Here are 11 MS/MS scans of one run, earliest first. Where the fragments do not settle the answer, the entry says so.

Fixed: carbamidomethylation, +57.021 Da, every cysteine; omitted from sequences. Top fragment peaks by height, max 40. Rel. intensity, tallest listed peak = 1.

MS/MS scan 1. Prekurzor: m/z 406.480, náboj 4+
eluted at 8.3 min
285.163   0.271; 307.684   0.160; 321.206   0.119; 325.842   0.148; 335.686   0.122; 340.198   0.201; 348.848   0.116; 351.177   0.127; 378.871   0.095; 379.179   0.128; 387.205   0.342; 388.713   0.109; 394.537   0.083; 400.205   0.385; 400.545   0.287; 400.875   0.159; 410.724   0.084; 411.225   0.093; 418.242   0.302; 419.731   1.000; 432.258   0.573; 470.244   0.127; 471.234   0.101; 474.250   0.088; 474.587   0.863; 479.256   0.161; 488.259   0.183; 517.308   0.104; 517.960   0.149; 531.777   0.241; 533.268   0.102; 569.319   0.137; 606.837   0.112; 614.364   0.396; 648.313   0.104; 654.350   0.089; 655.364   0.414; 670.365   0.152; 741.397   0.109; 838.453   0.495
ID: not identified

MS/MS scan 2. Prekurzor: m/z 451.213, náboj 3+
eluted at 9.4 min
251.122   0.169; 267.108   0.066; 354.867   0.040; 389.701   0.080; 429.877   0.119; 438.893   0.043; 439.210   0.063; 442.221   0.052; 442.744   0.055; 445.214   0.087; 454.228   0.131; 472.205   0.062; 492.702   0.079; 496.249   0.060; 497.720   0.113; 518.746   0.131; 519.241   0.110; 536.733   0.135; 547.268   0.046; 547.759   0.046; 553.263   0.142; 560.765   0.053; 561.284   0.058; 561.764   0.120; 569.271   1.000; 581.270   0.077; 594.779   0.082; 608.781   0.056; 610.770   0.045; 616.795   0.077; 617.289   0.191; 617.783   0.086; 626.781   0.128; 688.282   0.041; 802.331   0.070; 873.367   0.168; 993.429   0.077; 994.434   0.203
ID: DVTEEQSMTRR, 90%
Peak annotations: 389.70 -> y6²⁺ | 445.21 -> parent-H2O³⁺ | 454.23 -> y7²⁺ | 518.75 -> y8²⁺ | 560.77 -> y9-NH3²⁺ | 569.27 -> y9²⁺

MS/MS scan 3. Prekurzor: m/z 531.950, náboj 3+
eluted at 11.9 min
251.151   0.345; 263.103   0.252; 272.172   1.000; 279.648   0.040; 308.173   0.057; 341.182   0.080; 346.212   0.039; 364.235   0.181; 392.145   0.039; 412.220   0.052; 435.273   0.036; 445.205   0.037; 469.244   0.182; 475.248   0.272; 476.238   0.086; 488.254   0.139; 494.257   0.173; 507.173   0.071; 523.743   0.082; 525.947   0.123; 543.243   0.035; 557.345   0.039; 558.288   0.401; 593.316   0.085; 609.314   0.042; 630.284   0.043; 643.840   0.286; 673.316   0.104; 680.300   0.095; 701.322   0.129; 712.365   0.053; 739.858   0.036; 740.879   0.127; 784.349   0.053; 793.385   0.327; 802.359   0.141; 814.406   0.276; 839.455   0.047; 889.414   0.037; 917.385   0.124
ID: unidentified
Part of the spectrum fits: FDEDPDKAGA, 2+, precursor 532.73. Ions: 263.10 -> b2 | 392.15 -> b3 | 507.17 -> b4 | 558.29 -> y6 | 673.32 -> y7 | 802.36 -> y8 | 917.39 -> y9

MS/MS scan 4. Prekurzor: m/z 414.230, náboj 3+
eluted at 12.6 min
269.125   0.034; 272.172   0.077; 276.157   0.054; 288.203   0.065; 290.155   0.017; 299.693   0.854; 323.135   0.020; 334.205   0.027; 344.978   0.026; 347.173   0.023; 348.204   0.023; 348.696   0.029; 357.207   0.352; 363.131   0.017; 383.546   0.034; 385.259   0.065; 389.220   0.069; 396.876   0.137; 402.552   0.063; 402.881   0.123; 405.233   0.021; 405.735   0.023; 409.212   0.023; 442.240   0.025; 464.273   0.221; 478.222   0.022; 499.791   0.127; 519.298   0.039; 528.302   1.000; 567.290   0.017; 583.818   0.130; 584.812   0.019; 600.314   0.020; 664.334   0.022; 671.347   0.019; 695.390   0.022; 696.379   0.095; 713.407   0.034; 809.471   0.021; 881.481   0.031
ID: no peptide assigned

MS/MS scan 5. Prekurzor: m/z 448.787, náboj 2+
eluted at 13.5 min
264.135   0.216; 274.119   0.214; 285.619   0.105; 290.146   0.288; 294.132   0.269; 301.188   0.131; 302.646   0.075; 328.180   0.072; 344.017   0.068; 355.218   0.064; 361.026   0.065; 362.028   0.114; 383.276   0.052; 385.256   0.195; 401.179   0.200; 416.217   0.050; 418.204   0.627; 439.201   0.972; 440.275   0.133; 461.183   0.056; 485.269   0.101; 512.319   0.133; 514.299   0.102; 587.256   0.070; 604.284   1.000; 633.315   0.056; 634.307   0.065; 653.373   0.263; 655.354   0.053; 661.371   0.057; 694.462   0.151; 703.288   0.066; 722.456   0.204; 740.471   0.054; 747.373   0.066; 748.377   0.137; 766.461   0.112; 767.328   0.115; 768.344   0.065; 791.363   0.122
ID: LIREPLR, 50%
Peak annotations: 383.28 -> b3 | 385.26 -> y3 | 440.28 -> parent-NH3²⁺ | 512.32 -> b4 | 514.30 -> y4 | 653.37 -> y5-NH3 | 694.46 -> a6 | 722.46 -> b6 | 766.46 -> y6-NH3

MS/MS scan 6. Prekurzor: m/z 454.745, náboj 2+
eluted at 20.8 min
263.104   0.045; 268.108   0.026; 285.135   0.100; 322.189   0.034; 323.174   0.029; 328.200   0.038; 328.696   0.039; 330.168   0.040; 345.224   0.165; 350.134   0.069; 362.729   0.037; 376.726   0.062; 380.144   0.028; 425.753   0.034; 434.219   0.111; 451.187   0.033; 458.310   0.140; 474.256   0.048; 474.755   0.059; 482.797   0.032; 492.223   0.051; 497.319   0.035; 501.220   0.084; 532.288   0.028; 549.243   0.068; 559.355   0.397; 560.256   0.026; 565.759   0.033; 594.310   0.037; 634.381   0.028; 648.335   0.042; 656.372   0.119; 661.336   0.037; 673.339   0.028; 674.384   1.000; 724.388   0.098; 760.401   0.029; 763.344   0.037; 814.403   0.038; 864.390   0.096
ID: SFDTLVAR, 80%
Peak annotations: 263.10 -> internal FD | 328.20 -> y3-NH3 | 330.17 -> internal DTL | 345.22 -> y3 | 350.13 -> b3 | 451.19 -> b4 | 458.31 -> y4 | 559.36 -> y5 | 656.37 -> y6-H2O | 674.38 -> y6

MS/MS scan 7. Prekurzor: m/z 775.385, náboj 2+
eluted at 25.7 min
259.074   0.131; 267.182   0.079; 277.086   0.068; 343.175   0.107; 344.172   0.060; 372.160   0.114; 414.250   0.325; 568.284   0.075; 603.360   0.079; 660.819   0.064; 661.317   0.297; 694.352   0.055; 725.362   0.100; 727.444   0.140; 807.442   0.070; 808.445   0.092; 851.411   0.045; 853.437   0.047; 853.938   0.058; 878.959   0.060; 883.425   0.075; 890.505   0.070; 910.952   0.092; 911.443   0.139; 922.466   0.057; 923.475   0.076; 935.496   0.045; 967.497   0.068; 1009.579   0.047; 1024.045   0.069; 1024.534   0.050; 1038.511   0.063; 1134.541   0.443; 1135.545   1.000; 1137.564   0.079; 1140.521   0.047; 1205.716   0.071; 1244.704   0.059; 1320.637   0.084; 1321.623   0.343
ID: not identified

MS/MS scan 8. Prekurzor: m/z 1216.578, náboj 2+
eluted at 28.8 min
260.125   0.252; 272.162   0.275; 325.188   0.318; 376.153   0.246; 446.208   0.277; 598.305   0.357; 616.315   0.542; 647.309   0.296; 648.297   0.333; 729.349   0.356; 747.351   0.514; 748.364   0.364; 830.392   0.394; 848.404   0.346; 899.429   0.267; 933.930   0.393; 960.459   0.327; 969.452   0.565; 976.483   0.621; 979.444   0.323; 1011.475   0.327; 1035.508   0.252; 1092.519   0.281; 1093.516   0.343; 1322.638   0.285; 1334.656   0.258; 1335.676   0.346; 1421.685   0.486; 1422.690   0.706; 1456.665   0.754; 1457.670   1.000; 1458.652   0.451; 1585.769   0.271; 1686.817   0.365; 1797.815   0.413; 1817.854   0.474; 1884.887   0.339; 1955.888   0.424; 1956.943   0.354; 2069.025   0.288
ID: none found

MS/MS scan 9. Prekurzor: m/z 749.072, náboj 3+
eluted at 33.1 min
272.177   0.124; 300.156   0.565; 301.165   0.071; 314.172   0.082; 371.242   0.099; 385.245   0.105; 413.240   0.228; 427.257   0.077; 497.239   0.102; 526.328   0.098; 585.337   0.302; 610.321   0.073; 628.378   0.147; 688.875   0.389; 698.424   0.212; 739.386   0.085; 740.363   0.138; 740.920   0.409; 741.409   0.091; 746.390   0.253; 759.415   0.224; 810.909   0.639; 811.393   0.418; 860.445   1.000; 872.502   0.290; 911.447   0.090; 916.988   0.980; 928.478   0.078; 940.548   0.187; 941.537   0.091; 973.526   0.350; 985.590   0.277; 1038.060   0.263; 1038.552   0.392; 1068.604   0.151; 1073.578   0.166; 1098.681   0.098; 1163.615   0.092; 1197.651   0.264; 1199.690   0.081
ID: unassigned

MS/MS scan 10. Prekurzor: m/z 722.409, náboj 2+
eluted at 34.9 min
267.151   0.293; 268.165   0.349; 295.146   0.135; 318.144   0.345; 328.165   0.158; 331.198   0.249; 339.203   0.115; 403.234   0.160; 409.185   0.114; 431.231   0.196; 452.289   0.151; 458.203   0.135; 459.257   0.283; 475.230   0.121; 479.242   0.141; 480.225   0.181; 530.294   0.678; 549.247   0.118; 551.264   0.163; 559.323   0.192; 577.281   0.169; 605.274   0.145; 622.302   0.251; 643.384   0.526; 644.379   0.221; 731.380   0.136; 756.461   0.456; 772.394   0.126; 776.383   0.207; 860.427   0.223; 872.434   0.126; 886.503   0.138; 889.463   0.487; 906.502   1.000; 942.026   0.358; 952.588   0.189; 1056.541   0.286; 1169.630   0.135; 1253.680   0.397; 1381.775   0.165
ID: none found
Part of the spectrum fits: FFNAAAPGLIAPGYLKGDEPVIIAGASPK, 4+, precursor 721.90. Ions: 295.15 -> b2 | 331.20 -> y3 | 409.19 -> b3 | 459.26 -> y5 | 480.23 -> b4 | 530.29 -> y6 | 551.26 -> b5 | 622.30 -> b6 | 756.46 -> y8 | 889.46 -> b9 | 952.59 -> y10 | 1253.68 -> y13 | 1381.78 -> y14

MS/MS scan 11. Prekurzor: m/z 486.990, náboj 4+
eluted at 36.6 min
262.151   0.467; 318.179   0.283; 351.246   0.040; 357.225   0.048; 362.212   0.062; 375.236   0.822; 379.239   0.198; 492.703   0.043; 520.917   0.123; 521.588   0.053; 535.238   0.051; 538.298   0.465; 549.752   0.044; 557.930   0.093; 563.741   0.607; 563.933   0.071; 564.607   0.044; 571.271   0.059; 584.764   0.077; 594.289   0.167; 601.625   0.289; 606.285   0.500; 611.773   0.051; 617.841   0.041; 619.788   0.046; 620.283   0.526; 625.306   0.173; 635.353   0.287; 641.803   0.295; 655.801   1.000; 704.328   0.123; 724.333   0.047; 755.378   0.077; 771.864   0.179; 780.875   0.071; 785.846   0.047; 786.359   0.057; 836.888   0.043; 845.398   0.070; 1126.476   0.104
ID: unidentified

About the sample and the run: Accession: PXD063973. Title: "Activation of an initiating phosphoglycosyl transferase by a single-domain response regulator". Derived from Myxococcus xanthus DK 1622. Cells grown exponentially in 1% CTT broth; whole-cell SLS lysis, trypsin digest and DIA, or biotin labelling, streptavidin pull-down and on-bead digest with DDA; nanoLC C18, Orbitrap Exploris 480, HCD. Experimental condition: strain: DK1622 background; material: cells. Enzymatic digestion was performed using trypsin. Instrument = Orbitrap Exploris 480; fragmentation = HCD.